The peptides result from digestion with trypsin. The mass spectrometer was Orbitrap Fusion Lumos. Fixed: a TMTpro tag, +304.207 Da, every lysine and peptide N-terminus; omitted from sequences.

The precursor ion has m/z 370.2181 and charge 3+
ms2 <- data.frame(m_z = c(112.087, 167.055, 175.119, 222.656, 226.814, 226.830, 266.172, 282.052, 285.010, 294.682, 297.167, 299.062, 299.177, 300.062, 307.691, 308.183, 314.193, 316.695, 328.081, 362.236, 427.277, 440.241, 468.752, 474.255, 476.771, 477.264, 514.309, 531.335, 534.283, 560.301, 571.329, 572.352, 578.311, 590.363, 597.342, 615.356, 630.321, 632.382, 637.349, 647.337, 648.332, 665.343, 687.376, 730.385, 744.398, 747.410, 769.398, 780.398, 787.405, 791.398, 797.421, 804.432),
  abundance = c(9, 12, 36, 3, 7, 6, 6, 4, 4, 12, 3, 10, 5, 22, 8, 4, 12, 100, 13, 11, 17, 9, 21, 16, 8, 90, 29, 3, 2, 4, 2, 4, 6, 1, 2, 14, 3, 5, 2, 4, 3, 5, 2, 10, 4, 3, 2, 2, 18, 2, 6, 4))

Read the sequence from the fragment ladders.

A precursor at m/z 370.2181 with charge 3+ means a neutral mass of 1107.632 Da.

Take water plus a proton (19.018) as the start and read the y series from the C-terminus:
y1 175.119: +156.101 = R
y ion 531.335: +356.216 = residues not identified by this step
y ion 632.382: +101.047 = T
y ion 747.410: +115.028 = D
What remains between the final y ion and the whole peptide (MH+)? 361.23 = G with the terminal +304.21

b ions: N-terminus first, starting mass one proton (1.007):
b1 362.236: +361.229 = G with the terminal +304.21
b2 477.264: +115.028 = D
b3 578.311: +101.047 = T
b4 665.343: +87.032 = S
Remaining mass between the last b ion and MH+ - H2O: 425.29 = residues not identified by this step

Between the cleavages of b 665.343 and y 175.119, by the precursor mass: 269.19 = a gap that fits L/I + R (order open)

From these steps alone: GDTS<269.19>R.

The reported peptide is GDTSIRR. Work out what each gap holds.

269.19 = IR (calculated 269.185)
Whole peptide: calculated 1107.632 Da, measured 1107.632.

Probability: 99%
Interpreted peaks:
112.087: imm(R-NH3)
175.119: y_1
222.656: y_3^2
266.172: y_4^2
307.691: y_5-H2O^2
308.183: y_5-NH3^2
314.193: y_2-NH3
316.695: y_5^2
362.236: b_1
427.277: y_3-NH3
477.264: b_2
514.309: y_4-NH3
531.335: y_4
560.301: b_3-H2O
578.311: b_3
615.356: y_5-NH3
632.382: y_5
637.349: a_4
647.337: b_4-H2O
665.343: b_4
730.385: y_6-NH3
747.410: y_6